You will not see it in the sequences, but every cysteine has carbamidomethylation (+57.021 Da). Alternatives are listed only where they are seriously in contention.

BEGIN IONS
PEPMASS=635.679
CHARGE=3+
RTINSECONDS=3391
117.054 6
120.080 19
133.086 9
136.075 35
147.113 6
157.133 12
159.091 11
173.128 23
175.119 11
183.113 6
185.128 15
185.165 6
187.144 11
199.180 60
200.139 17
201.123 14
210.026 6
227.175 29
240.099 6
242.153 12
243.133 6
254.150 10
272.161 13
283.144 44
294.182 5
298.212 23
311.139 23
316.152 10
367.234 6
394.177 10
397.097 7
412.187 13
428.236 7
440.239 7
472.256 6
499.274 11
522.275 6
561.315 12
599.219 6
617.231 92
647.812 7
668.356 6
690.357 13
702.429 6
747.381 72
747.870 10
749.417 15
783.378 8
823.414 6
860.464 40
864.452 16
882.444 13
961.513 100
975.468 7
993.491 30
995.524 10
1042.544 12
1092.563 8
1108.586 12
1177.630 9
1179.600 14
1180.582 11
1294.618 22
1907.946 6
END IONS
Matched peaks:
428.236	y3
499.274	y4
749.417	y6
864.452	y7
993.491	y8
1092.563	y9
1179.600	y10
1294.618	y11
647.812	y11²⁺
747.870	y13²⁺
227.175	b2
298.212	b3
975.468	y8-H2O
199.180	a2
254.150	int(ALS-H2O)
272.161	int(ALS)
316.152	int(SID)
159.091	imm(W)
First choice: LIALSIDSVEDHLAWSK[Label:13C(6)15N(2)]
Confidence: 0.99
Molecular formula: C80[13C]6H137N19[15N]2O27
Monoisotopic mass: 1904.0135 Da
Cleavages seen: 11 of 16
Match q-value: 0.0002
From protein: Peroxiredoxin-6 (PRDX6, P30041)
Location: 68-84
Observed mass: 1904.015 Da

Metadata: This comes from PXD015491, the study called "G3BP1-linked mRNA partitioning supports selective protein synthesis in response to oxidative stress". The sample material stems from Homo sapiens. Sample details: strain: PC-3; material: cells; extract: streptavidin pull-down of APEX-biotinylated proteins; silac mix: light empty-vector APEX control and heavy APEX-G3BP1. Enzyme: trypsin. Instrument: Orbitrap Fusion Lumos; fragmentation: HCD.